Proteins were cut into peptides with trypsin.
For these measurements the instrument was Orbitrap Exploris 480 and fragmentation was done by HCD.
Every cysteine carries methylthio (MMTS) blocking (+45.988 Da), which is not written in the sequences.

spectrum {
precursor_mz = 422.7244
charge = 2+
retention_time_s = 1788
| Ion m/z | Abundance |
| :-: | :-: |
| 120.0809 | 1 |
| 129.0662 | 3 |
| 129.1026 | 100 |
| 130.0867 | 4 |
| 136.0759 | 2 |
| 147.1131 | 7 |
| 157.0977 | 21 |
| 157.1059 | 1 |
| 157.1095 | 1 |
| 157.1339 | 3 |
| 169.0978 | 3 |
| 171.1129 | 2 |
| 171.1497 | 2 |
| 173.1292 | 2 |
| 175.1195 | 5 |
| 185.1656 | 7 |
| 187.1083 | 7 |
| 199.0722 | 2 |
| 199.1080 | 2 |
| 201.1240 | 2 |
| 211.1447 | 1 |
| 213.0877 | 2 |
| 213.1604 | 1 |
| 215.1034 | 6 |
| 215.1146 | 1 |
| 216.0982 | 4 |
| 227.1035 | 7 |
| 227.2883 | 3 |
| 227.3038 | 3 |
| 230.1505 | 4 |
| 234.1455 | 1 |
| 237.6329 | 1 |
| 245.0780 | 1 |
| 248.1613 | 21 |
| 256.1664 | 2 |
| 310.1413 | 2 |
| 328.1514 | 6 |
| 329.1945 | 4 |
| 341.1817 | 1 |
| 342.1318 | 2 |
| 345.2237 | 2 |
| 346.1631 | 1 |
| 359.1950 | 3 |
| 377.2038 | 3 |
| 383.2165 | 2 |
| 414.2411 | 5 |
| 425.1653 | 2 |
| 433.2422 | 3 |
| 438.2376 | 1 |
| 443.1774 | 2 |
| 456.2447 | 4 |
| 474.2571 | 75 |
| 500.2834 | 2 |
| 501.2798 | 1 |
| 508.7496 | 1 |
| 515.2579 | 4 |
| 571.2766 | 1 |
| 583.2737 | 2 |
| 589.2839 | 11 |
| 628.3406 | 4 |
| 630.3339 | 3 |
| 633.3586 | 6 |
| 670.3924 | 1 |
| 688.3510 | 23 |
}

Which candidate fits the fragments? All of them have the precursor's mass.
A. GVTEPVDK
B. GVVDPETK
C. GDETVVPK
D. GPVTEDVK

(B)
Count the b and y ions that match: 3 for A, 9 for B, 1 for C and 1 for D.

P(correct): 99%
Annotated peaks: 129.1026 -> a2 | 130.0867 -> y1-17 | 147.1131 -> y1 | 157.0977 -> b2 | 187.1083 -> int. VD-28 | 199.1080 -> int. PE-28 | 213.0877 -> int. DP | 215.1034 -> int. VD | 227.1035 -> int. PE | 230.1505 -> y2-18 | 237.6329 -> y4^2 | 248.1613 -> y2 | 256.1664 -> b3 | 310.1413 -> int. PET-18 | 328.1514 -> int. PET | 342.1318 -> int. DPE | 359.1950 -> y3-18 | 377.2038 -> y3 | 443.1774 -> int. DPET | 456.2447 -> y4-18 | 474.2571 -> y4 | 571.2766 -> y5-18 | 589.2839 -> y5 | 688.3510 -> y6